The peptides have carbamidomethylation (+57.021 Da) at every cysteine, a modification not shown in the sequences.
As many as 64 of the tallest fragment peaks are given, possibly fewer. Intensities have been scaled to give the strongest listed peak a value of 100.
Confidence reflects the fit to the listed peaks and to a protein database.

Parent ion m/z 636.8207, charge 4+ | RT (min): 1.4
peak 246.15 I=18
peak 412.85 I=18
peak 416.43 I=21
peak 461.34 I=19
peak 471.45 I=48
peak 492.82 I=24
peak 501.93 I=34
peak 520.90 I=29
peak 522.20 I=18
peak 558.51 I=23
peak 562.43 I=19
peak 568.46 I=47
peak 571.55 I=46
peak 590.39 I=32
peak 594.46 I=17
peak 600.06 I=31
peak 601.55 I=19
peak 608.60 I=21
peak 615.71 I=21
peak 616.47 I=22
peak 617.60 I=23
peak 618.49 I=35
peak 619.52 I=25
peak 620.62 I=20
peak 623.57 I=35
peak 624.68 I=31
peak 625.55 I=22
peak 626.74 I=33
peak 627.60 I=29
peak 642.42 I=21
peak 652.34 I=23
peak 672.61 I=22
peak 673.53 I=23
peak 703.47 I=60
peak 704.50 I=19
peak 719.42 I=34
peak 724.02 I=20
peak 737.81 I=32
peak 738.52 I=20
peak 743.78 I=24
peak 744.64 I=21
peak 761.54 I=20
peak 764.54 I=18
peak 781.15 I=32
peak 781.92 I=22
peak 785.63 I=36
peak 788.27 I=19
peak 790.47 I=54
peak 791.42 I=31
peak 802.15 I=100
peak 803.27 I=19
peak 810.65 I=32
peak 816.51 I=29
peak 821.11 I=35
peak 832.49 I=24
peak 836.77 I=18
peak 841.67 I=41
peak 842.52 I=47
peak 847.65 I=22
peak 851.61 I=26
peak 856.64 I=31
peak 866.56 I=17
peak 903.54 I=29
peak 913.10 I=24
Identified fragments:
461.34	y4
590.39	y5 +E
719.42	y6 +E
832.49	y7 +L
903.54	y8 +A
594.46	y12++
673.53	y14++ +SA
737.81	y15++ +E
802.15	y16++ +Q
851.61	y17++ +V
642.42	b6
842.52	b8 +SL
785.63	b16++
821.11	b17++ +A
856.64	b18++ +A
913.10	b19++ +L
847.65	b18-H2O++
Peptide call: VTQQNASLVQESAAAAAALEEQASR as its M+1 isotope [tentative, 60%]; alternatively VTQQNASLVEESAAAAAALEEQASR [speculative, 15%]; alternatively VTQQNASLVEQSAAAAAALEEQASR as its M+1 isotope [speculative, 10%]
The fragments do not clearly separate these candidates.

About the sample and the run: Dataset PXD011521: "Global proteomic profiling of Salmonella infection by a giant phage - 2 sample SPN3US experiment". The proteins underwent trypsin digestion. Instrument for these spectra: LTQ Orbitrap Velos. Fragment masses are of low resolution, good to about 0.5 m/z.